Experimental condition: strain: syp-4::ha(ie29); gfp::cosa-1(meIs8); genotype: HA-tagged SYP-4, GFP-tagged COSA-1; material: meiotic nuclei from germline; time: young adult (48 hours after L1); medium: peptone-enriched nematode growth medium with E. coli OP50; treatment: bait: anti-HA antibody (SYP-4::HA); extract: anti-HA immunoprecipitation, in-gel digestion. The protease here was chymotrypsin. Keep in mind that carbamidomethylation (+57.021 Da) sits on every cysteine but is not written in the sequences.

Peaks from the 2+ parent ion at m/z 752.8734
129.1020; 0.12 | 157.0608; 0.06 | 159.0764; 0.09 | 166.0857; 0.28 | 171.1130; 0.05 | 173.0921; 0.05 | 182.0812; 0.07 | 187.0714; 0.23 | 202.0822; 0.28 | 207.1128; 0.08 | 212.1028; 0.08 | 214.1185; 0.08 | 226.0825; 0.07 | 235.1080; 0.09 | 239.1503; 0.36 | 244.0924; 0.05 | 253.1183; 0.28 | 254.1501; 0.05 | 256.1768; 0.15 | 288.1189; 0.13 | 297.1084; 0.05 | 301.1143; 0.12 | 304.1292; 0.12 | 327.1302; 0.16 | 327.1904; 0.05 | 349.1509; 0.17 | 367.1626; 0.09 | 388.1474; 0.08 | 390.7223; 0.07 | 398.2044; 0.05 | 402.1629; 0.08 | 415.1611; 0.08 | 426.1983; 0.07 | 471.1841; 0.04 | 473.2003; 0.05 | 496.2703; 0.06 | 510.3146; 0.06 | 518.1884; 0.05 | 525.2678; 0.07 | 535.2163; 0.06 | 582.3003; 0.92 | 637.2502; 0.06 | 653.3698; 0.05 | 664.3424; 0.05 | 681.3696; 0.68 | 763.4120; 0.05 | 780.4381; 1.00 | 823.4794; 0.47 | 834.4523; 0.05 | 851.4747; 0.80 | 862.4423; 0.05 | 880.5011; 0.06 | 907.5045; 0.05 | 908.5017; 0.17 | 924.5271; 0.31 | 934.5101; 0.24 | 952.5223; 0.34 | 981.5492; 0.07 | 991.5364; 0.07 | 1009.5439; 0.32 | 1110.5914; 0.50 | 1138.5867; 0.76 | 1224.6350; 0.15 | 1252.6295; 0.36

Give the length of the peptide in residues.
Number of residues: 14.

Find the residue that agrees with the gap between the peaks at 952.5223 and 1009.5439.
The interval measures 57.0216 and matches glycine (G), residue mass 57.0215.

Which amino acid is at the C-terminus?
F, phenylalanine.

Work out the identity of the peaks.
166.0857: y1
253.1183: y2
367.1626: y3
256.1768: b2
582.3003: b5
681.3696: b6
780.4381: b7
390.7223: b7^2+
851.4747: b8
952.5223: b9
1009.5439: b10
1138.5867: b11
1252.6295: b12
235.1080: y2-18
349.1509: y3-18
535.2163: y5-18
637.2502: y6-17
239.1503: b2-17
664.3424: b6-17
763.4120: b7-17
834.4523: b8-17
934.5101: b9-18
991.5364: b10-18
496.2703: b10-18^2+
653.3698: a6
823.4794: a8
924.5271: a9
981.5492: a10
1110.5914: a11
1224.6350: a12
159.0764: internal TG
171.1130: internal VA
173.0921: internal AT
187.0714: internal GE
202.0822: internal NS
212.1028: internal PN
226.0825: internal EN-18
244.0924: internal EN
288.1189: internal TGE
301.1143: internal GEN
327.1302: internal PND
388.1474: internal GENS
402.1629: internal TGEN
426.1983: internal PNDV
525.2678: internal PNDVV

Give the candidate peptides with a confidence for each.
{"VRPNDVVATGENSF": "99%"}

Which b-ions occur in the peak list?
b2, b5, b6, b7, b8, b9, b10, b11 and b12.

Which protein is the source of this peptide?
Arylesterase (poml-4, Q2V071), residues 162 to 175 (shared; other genes: 1).